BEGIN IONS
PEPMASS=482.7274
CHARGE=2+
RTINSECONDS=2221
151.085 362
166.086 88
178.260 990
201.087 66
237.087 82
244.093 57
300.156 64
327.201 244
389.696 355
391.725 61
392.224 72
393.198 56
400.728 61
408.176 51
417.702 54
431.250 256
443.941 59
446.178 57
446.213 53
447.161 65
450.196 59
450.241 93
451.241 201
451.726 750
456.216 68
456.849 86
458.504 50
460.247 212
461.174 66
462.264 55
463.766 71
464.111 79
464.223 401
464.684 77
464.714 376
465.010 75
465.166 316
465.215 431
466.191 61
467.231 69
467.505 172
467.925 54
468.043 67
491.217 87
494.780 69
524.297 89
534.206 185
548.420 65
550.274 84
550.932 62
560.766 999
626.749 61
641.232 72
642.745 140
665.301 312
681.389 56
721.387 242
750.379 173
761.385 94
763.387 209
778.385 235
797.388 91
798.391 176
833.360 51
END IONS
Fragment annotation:
389.696  y7++
665.301  y6+
778.385  y7+
166.086  y1+
550.274  y5+
300.156  b3+
Rank 1: GELDNGRGF
Conf.: strong, 90%
PTMs: none
Monoisotopic mass: 963.4410 Da
Order not shown by the fragments: G1-E2, N5-G8

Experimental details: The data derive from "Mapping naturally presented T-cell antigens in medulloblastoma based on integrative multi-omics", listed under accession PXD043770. The sample comes from Homo sapiens. Conditions of this sample: material: brain tumor tissue; clinical group: medulloblastoma; extract: HLA class I immunoprecipitation (W6/32). Which protease was used? None; the peptides were measured undigested. Fragmentation was carried out by CID, with Orbitrap Fusion Lumos as the instrument.